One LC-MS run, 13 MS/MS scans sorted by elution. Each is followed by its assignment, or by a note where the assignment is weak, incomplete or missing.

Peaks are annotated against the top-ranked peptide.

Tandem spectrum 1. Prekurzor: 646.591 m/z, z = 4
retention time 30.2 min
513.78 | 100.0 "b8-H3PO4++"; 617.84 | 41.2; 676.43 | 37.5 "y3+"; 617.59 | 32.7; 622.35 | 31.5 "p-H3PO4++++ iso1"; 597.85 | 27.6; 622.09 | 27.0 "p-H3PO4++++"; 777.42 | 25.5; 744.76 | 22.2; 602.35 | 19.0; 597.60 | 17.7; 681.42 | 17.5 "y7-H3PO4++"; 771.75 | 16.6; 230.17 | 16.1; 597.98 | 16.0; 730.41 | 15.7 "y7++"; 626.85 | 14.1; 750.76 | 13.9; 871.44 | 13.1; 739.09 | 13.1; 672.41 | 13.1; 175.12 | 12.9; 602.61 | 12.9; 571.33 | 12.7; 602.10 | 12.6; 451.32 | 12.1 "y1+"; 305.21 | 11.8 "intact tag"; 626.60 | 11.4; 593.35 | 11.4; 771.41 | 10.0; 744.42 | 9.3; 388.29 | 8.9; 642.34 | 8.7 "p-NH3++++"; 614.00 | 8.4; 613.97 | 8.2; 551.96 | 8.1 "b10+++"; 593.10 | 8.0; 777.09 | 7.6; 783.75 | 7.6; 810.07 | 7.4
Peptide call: (+304.21)-GSGSRPPT(+79.97)PK(+304.21)SS(+79.97)PQK(+304.21) (low, 45%) or (+304.21)-GSGS(+79.97)RPPTPK(+304.21)SS(+79.97)PQK(+304.21) (very low, 15%) or (+304.21)-GSGSRPPT(+79.97)PK(+304.21)S(+79.97)SPQK(+304.21) (very low, 10%) or (+304.21)-GS(+79.97)GSRPPTPK(+304.21)SS(+79.97)PQK(+304.21) (very low, 10%)
Neutral mass: 2582.335 Da

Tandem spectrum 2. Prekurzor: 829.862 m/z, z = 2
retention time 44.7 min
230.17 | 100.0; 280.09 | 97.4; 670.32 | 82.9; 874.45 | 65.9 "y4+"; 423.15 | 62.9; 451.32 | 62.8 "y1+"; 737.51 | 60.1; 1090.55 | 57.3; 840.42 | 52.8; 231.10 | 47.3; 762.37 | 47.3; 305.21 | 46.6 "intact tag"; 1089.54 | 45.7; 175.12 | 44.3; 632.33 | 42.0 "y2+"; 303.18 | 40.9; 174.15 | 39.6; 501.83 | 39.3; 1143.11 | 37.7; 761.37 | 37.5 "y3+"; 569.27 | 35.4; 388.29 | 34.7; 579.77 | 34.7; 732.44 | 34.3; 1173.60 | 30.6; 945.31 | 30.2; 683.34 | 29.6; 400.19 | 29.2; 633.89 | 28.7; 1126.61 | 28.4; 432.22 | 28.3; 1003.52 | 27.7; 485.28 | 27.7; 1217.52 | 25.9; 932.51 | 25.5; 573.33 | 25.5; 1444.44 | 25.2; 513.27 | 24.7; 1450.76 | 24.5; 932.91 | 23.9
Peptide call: (+42.01)-MTT(+79.97)LESLET(+79.97)K(+304.21) (moderate, 80%) or (+42.01)-MT(+79.97)TLESLET(+79.97)K(+304.21) (very low, 10%) or (+42.01)-MTTLES(+79.97)LET(+79.97)K(+304.21) (very low, 5%)
Protein's organism: Bos taurus
Neutral mass: 1657.709 Da

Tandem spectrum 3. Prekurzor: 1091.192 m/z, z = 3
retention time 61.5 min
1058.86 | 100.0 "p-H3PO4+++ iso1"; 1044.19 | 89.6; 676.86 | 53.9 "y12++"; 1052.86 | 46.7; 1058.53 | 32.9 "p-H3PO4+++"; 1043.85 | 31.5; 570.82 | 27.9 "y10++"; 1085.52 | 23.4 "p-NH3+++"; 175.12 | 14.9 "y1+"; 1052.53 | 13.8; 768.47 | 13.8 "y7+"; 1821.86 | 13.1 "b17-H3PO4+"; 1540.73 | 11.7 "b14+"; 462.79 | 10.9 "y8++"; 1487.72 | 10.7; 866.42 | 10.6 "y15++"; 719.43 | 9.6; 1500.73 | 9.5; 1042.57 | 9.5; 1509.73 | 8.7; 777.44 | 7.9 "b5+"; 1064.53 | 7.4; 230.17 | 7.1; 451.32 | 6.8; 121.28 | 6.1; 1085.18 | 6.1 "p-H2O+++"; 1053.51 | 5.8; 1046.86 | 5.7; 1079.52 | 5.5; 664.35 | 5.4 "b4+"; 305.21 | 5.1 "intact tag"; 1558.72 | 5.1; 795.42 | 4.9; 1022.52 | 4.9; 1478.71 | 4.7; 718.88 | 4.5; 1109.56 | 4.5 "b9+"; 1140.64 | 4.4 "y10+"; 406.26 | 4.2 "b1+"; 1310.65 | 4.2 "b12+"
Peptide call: (+304.21)-TNSGISSASGGSTEPTT(+79.97)PDSERPAQALLR (moderate, 80%) or (+304.21)-TNSGISSASGGSTEPT(+79.97)TPDSERPAQALLR (very low, 5%)
Neutral mass: 3270.554 Da

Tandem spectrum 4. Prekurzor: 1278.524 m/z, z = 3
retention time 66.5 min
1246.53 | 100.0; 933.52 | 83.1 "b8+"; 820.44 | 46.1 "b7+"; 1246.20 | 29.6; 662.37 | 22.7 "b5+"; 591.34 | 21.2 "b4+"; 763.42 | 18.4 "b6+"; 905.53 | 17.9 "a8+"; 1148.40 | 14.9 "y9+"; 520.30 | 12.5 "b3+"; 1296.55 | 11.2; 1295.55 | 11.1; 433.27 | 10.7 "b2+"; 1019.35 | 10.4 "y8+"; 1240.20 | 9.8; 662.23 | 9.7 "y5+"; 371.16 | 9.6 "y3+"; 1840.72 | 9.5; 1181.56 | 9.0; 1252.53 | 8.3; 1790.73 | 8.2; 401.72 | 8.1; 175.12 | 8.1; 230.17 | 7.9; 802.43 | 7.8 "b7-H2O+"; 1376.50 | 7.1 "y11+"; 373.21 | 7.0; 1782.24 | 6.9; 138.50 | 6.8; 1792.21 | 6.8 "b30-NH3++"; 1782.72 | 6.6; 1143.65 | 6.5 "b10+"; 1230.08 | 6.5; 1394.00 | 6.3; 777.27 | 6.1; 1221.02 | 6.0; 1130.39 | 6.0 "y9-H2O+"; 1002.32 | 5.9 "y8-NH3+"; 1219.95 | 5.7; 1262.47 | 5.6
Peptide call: (+304.21)-GASAATGIPLES(+79.97)DEDSNDNDNDIENENC(+57.02)MHTN (low, 50%) or (+304.21)-GASAATGIPLESDEDS(+79.97)NDNDNDIENENC(+57.02)MHTN (very low, 35%)
Neutral mass: 3832.550 Da

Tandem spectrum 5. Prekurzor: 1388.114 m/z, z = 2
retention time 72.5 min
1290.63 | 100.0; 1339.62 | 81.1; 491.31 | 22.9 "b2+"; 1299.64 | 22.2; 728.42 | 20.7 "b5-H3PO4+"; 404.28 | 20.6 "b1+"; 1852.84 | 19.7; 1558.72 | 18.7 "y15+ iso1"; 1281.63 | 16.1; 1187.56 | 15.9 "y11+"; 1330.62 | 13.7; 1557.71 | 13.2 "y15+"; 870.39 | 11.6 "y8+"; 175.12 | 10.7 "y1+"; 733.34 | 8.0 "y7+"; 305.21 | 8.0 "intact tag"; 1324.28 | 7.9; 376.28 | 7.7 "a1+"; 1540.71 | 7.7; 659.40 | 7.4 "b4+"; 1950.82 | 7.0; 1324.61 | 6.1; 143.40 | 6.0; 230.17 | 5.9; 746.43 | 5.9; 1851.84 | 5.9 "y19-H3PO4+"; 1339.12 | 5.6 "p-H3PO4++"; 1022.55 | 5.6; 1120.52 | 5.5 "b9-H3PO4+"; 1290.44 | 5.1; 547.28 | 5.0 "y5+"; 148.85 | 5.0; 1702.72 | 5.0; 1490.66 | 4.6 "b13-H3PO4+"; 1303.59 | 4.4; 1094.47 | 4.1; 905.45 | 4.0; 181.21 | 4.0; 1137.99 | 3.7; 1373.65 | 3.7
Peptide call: (+304.21)-VSPAS(+79.97)PAGS(+79.97)PSADFAVHGESLGDR (high, 90%)
Matched intensity: 36%
Protein's organism: Homo sapiens
Neutral mass: 2774.213 Da

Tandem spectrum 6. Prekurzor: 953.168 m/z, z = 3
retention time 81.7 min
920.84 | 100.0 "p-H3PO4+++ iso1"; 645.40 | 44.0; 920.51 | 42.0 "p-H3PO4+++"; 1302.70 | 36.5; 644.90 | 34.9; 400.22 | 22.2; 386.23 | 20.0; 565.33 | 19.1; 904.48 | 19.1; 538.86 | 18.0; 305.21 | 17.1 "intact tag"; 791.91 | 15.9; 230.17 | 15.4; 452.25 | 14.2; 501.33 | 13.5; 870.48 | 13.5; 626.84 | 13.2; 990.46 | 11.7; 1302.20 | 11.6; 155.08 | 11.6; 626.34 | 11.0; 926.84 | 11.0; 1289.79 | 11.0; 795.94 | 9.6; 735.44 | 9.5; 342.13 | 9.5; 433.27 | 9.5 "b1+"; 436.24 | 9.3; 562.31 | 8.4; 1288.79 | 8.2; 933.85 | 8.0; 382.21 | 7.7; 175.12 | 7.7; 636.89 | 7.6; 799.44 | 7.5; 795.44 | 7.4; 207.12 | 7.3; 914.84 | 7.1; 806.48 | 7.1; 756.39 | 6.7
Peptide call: (+304.21)-QLEY(+79.97)QQLEDDK(+304.21)LSQK(+304.21) (low, 50%) or (+304.21)-QLEYQQLEDDK(+304.21)LS(+79.97)QK(+304.21) (very low, 5%) or (+304.21)-M(+15.99)LSC(+57.02)PVRLSEGPAAITGPSSPPRR selected as M+1 (very low, 5%)
Neutral mass: 2856.482 Da

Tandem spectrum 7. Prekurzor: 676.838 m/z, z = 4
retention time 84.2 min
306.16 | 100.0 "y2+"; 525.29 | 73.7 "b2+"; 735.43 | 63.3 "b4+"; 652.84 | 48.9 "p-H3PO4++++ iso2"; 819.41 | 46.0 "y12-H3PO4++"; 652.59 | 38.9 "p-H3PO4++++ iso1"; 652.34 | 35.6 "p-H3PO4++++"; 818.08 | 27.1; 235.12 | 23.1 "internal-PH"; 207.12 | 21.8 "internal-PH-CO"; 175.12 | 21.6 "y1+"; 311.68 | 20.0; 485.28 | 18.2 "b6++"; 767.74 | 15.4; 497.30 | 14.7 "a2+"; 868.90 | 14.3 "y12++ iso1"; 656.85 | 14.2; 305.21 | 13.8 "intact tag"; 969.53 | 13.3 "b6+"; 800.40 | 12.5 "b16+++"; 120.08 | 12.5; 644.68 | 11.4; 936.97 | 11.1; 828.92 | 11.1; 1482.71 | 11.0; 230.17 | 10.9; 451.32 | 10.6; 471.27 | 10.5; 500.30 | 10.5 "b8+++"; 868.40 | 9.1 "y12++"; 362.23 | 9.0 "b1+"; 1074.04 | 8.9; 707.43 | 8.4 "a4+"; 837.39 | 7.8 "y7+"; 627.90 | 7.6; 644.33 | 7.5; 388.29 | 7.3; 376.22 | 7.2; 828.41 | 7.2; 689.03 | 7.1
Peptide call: (+304.21)-GYPLPHPK(+304.21)SS(+79.97)DTLAMDMR (low, 50%) or (+304.21)-GYPLPHPK(+304.21)S(+79.97)SDTLAMDMR (low, 40%)
Protein's organism: Homo sapiens
Neutral mass: 2703.323 Da

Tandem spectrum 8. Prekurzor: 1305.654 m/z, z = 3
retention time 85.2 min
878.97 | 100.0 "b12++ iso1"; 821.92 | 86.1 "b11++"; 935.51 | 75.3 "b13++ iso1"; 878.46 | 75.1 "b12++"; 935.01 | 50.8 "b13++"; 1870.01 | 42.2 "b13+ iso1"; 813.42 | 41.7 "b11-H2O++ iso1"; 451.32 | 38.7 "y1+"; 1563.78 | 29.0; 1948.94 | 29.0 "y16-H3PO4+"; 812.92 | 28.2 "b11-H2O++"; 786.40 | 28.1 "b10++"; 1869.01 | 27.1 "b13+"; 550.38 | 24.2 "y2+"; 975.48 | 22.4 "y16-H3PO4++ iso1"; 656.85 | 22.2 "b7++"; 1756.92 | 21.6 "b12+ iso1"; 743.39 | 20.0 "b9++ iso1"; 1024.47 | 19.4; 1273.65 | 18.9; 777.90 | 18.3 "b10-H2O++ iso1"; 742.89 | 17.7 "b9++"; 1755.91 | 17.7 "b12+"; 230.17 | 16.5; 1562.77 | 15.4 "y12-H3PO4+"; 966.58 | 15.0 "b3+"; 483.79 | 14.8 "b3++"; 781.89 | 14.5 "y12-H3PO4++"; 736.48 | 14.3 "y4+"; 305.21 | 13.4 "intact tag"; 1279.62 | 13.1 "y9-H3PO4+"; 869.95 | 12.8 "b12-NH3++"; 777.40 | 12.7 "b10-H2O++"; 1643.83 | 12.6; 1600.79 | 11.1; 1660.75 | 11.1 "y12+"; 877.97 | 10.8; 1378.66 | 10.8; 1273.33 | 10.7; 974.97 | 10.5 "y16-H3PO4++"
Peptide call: (+304.21)-NK(+304.21)DSGSDTASAIIPSTTPSVDS(+79.97)DDESVVK(+304.21) (moderate, 75%) or (+304.21)-NK(+304.21)DSGSDTASAIIPSTTPS(+79.97)VDSDDESVVK(+304.21) (very low, 5%) or (+304.21)-NK(+304.21)DSGSDTASAIIPSTTPSVDSDDES(+79.97)VVK(+304.21) (very low, 5%)
Protein's organism: Homo sapiens
Neutral mass: 3913.940 Da

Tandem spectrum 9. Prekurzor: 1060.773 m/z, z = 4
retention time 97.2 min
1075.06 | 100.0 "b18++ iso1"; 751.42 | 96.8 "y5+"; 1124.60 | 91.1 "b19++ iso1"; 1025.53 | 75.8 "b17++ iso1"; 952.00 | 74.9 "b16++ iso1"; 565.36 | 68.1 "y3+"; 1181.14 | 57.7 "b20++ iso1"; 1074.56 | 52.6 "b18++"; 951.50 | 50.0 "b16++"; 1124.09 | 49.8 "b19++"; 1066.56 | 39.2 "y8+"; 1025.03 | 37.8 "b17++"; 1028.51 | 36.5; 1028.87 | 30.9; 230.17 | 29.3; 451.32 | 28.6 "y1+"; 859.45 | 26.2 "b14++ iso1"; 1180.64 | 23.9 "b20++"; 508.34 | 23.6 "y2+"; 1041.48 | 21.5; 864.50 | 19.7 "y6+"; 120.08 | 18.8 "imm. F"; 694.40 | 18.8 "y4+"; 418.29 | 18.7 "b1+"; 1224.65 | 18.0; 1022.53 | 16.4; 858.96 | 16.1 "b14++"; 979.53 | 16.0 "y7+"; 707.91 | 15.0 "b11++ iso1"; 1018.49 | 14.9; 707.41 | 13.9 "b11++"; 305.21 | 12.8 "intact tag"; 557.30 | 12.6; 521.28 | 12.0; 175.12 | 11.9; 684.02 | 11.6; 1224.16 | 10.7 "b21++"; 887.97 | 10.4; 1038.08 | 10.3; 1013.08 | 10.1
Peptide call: (+304.21)-LIAASSRPNQASSEGQFVVLSSSQS(+79.97)EESDLGEGGK(+304.21) (low, 40%) or (+304.21)-LIAASSRPNQASSEGQFVVLSSS(+79.97)QSEESDLGEGGK(+304.21) (very low, 30%) or (+304.21)-LIAASSRPNQASSEGQFVVLSS(+79.97)SQSEESDLGEGGK(+304.21) (very low, 20%) or (+304.21)-LIAASSRPNQASSEGQFVVLS(+79.97)SSQSEESDLGEGGK(+304.21) (very low, 10%)
Protein's organism: Homo sapiens
Neutral mass: 4239.063 Da

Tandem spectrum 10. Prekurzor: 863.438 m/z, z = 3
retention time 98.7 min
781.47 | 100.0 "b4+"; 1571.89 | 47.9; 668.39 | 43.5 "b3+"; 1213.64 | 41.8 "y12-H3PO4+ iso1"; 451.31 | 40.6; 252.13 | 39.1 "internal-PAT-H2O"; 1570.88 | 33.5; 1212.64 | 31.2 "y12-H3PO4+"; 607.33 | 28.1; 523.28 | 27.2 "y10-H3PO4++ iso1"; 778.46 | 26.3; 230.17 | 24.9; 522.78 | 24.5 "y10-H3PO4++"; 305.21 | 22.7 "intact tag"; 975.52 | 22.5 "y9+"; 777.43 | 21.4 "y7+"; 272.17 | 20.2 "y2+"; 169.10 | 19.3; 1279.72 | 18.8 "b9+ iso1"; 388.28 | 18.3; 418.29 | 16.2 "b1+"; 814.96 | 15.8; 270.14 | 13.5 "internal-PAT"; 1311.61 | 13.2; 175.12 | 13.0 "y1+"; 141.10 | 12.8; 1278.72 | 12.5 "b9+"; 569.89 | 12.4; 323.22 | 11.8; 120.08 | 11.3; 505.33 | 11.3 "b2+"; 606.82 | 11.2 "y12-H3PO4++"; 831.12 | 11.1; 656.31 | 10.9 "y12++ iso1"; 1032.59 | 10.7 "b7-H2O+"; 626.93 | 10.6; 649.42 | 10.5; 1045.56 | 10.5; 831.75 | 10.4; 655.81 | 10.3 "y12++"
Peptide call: (+304.21)-LSYLPATVEPAS(+79.97)PTPAHSLPR (high, 90%)
Matched intensity: 59%
Protein's organism: Homo sapiens
Neutral mass: 2587.292 Da

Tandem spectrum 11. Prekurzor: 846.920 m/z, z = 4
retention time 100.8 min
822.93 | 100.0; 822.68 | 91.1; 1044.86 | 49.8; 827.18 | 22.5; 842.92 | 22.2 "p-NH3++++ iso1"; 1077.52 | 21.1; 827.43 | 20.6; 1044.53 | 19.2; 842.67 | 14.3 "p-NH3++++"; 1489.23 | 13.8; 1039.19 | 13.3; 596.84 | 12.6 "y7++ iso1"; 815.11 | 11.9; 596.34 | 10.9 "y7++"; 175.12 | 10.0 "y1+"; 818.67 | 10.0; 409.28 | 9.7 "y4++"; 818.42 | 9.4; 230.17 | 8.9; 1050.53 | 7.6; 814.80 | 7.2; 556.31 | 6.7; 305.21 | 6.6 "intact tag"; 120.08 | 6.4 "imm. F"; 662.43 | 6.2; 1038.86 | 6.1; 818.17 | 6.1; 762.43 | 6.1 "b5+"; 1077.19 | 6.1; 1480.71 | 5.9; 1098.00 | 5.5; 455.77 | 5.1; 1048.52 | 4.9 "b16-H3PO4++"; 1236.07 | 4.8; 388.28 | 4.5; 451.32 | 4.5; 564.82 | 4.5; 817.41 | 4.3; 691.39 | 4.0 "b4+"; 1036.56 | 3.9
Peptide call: (+304.21)-GVTEAIQNFSFRS(+79.97)QEDMNEPLK(+304.21)R (very low, 30%) or (+304.21)-GVTEAIQNFS(+79.97)FRSQEDMNEPLK(+304.21)R (very low, 25%)
Neutral mass: 3383.651 Da

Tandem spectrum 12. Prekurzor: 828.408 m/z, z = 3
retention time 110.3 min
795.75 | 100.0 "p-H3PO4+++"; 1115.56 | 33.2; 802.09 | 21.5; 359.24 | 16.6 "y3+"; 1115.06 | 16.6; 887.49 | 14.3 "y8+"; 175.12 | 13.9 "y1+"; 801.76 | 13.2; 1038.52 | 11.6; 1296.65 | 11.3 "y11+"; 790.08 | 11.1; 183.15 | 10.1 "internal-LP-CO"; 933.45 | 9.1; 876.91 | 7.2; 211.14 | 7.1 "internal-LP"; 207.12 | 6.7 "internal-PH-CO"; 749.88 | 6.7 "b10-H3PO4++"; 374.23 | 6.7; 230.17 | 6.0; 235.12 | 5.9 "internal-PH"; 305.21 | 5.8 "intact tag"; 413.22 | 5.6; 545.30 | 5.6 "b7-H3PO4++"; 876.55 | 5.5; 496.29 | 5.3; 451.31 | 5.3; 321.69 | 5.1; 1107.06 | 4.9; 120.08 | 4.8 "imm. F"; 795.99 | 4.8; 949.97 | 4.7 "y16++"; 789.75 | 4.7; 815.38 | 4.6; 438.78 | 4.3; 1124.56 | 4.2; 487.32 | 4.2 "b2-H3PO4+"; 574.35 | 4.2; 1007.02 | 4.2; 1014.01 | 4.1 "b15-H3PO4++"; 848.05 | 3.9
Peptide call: (+304.21)-S(+79.97)LPRPHDFFDAQTLDAIR (high, 90%)
Matched intensity: 52%
Neutral mass: 2482.202 Da

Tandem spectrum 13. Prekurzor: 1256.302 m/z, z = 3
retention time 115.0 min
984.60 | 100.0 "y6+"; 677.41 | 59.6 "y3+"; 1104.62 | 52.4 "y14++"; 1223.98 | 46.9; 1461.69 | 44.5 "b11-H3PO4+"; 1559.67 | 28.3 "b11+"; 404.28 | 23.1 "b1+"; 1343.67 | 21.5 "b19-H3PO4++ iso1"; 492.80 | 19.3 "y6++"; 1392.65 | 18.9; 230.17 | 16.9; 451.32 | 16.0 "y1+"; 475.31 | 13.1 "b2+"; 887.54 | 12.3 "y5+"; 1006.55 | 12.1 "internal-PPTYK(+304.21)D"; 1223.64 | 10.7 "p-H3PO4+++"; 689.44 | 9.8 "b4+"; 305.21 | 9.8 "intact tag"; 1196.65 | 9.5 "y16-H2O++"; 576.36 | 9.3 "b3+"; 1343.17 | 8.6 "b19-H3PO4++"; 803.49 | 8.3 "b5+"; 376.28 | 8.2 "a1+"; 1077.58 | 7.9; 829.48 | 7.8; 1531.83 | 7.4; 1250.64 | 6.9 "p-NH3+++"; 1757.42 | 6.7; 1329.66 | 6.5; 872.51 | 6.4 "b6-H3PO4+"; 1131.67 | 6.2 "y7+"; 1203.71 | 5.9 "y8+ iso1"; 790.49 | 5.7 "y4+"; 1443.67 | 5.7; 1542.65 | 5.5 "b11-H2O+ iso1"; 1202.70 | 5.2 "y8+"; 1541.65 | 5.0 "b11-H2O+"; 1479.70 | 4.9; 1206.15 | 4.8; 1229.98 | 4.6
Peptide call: (+304.21)-VATLNS(+79.97)EEESDPPTYK(+304.21)DAFPPLPEK(+304.21) (high, 85%) or (+304.21)-VATLNSEEES(+79.97)DPPTYK(+304.21)DAFPPLPEK(+304.21) (very low, 15%)
Matched intensity: 79%
Protein's organism: Homo sapiens
Neutral mass: 3765.884 Da

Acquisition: Organisms in this study: Homo sapiens and Bos taurus. The peptides come from proteins digested with trypsin. Spectra were acquired by HCD fragmentation; the instrument was Orbitrap Ascend.